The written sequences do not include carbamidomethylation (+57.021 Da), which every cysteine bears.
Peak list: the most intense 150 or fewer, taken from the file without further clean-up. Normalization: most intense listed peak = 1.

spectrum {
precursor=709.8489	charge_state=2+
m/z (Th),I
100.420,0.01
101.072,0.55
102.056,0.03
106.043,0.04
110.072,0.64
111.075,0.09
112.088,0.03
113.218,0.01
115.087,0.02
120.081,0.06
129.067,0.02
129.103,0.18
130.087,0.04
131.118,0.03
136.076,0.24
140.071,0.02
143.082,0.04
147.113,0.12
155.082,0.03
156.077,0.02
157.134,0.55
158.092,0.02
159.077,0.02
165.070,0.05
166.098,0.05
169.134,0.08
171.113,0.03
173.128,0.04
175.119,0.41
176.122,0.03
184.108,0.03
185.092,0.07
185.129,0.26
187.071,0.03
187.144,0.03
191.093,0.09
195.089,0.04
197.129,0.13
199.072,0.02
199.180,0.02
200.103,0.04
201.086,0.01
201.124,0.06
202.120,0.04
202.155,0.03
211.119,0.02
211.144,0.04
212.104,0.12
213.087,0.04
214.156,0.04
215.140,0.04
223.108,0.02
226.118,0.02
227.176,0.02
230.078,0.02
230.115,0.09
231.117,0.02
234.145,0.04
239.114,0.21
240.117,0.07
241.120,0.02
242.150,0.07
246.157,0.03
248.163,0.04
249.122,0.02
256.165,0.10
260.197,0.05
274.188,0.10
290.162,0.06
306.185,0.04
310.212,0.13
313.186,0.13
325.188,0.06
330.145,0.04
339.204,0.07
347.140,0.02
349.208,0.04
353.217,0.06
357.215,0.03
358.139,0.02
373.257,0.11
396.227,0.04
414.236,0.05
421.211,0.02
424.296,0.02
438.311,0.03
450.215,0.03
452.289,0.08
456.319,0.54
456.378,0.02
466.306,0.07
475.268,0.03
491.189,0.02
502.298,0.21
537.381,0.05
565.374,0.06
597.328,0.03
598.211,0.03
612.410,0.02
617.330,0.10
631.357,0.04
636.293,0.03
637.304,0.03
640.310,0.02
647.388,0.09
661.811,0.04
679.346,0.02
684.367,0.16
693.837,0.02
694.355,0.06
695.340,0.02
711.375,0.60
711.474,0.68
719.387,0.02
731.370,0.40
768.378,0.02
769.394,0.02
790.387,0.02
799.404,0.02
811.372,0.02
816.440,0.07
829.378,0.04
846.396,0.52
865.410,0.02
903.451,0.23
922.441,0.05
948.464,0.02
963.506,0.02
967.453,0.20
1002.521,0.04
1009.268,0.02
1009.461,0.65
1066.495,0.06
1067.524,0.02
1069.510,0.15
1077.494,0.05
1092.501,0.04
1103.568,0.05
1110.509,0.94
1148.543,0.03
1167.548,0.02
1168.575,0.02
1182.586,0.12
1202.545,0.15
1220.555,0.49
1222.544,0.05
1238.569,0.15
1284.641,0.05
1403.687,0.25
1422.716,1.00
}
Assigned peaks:
- 846.40: b8
- 175.12: y1
- 274.19: y2
- 201.12: b2
- 829.38: y7-NH3
- 173.13: a2
- 176.12: y1 iso1
- 112.09: immonium R-NH3
- 158.09: y1-NH3
ID: VTDVTGWSPSDVR
Estimated probability: 90%
Next best: none in contention
Chemical formula: C61H95N17O22 | Species: Streptomyces rimosus

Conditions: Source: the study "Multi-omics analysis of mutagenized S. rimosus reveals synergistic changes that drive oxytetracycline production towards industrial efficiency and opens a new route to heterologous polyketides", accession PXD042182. Sample species: Streptomyces rimosus subsp. rimosus. Experimental condition: material: cells. Proteolysis: trypsin. MS used: Q Exactive HF. Note that fragments of known charge are reported as if singly charged.